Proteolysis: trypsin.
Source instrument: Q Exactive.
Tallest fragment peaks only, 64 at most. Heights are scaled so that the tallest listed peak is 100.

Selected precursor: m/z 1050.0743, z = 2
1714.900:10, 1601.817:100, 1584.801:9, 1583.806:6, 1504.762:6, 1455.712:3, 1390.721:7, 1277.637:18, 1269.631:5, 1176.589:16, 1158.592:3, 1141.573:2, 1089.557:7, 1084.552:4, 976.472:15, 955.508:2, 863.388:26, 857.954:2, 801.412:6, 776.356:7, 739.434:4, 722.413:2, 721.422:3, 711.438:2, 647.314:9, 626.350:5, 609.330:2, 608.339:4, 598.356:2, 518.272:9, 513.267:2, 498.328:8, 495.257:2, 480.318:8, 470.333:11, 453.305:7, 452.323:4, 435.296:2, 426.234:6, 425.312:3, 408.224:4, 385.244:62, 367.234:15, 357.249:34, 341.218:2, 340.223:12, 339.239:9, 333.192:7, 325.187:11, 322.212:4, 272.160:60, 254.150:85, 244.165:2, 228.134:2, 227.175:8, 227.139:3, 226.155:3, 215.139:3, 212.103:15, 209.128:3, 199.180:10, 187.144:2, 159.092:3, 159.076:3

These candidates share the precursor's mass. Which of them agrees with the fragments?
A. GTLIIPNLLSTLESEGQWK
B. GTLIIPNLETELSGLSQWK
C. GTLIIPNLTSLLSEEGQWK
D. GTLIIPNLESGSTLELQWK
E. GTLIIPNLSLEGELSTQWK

Which one? C, GTLIIPNLTSLLSEEGQWK. Match counts for b and y ions: 16 for A, 12 for B, 19 for C, 12 for D and 12 for E.

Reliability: 99%
Matched peaks: 159.076 (b2), 159.092 (Imm-W), 187.144 (internal TL-CO), 199.180 (internal LI-CO), 212.103 (internal PN), 215.139 (internal TL), 227.175 (internal LI), 228.134 (internal NL), 244.165 (a3), 254.150 (b3-H2O), 272.160 (b3), 325.187 (internal IPN), 333.192 (y2), 357.249 (a4), 367.234 (b4-H2O), 385.244 (b4), 426.234 (internal PNLT), 470.333 (a5), 480.318 (b5-H2O), 498.328 (b5), 513.267 (internal PNLTS), 518.272 (y4), 626.350 (internal PNLTSL), 647.314 (y5), 776.356 (y6), 801.412 (y14²⁺), 857.954 (y15²⁺), 863.388 (y7), 976.472 (y8), 1089.557 (y9), 1176.589 (y10), 1277.637 (y11), 1390.721 (y12), 1504.762 (y13), 1583.806 (y14-H2O), 1584.801 (y14-NH3), 1601.817 (y14), 1714.900 (y15)